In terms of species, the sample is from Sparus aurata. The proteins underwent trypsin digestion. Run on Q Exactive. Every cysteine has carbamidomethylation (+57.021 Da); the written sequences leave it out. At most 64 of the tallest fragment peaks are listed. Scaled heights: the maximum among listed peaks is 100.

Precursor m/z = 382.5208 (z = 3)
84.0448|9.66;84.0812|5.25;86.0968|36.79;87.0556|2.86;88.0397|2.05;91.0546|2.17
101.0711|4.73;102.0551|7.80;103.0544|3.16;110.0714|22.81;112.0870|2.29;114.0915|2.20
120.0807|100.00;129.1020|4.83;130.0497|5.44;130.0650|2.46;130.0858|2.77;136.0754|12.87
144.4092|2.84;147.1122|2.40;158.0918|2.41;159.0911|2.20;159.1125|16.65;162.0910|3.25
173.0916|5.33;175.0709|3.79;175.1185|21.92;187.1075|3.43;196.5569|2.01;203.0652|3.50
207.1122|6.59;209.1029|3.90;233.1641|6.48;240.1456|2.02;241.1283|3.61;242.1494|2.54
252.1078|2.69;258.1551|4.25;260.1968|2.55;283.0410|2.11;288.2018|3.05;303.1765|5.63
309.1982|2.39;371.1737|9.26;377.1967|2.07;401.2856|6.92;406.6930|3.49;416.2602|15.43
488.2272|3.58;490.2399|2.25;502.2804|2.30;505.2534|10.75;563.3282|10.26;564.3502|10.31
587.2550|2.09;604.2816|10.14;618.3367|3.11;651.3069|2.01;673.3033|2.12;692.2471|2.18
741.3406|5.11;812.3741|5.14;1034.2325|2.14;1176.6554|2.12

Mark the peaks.
84.0448 imm(E-H2O)
87.0556 imm(N)
102.0551 imm(E)
110.0714 imm(H)
112.0870 imm(R-NH3)
120.0807 imm(F)
158.0918 y1-NH3
159.0911 imm(W)
159.1125 internal SV-CO
175.1185 y1
187.1075 internal SV
207.1122 a2
209.1029 internal AH
252.1078 internal HN
371.1737 y5++
406.6930 y6++
490.2399 y3
587.2550 y4-NH3
604.2816 y4
741.3406 y5
812.3741 y6

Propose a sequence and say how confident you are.
FSVAHNWER
Posterior probability: 99%
Competing matches: none close

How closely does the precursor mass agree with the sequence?
Calc. m/z 382.5211, error -0.7 ppm.